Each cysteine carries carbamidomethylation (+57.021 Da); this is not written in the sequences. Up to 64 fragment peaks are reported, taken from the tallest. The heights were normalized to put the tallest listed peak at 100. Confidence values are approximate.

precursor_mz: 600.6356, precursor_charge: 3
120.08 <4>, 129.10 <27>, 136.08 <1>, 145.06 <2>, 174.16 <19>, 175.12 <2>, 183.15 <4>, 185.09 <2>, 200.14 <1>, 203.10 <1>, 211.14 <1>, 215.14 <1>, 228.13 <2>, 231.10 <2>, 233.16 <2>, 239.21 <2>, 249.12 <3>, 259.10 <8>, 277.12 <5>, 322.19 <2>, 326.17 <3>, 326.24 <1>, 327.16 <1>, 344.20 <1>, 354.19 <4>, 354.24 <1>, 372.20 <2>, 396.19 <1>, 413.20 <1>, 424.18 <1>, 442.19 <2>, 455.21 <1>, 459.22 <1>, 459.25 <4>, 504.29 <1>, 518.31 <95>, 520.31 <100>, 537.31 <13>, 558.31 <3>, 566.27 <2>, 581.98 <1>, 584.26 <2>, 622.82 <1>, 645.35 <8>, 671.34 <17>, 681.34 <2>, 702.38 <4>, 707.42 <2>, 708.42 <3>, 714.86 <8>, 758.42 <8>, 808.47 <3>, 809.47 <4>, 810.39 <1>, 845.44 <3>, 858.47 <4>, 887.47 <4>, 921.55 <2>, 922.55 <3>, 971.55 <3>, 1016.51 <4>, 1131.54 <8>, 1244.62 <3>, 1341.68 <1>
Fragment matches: 175.12 -> y_1; 322.19 -> y_2; 459.25 -> y_3; 558.31 -> y_4; 645.35 -> y_5; 758.42 -> y_6; 887.47 -> y_7; 1016.51 -> y_8; 1131.54 -> y_9; 566.27 -> y_9(2+); 1244.62 -> y_10; 622.82 -> y_10(2+); 1341.68 -> y_11; 671.34 -> y_11(2+); 714.86 -> y_12(2+); 145.06 -> b_2; 259.10 -> b_3; 459.22 -> b_5; 442.19 -> b_5-NH3; 326.17 -> internal PLD; 413.20 -> internal SPLD; 455.21 -> internal PLDE; 584.26 -> internal PLDEE; 120.08 -> F immonium
Peptide call: SGNLSPLDEELSVHFR (near certain, 99%)
Modified residues: none
Explained intensity: 23%
Cleavages seen: 14 of 15
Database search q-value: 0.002
Protein: Probable circularly permuted 1,3-beta-glucanase TOS1 (TOS1, A0A1D8PJA8)
Protein positions: 70-85
Specificity: one end was not made by the enzyme
Stretches of unproven order: S1-G2

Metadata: Taxon: Candida albicans. Proteomic identification of proteins carried by extracellular vesicles isolated from 48-h biofilms of Candida albicans, used to study the vesicles' roles in caspofungin tolerance, biofilm detachment and proteolytic activity. The deposited run covers vesicles from strain SC5314. Conditions of this sample: strain: SC5314; material: biofilm-derived extracellular vesicles; medium: RPMI 1640 with HEPES; time: 48 h biofilm growth. The sample was digested using trypsin. Instrument = Q Exactive HF.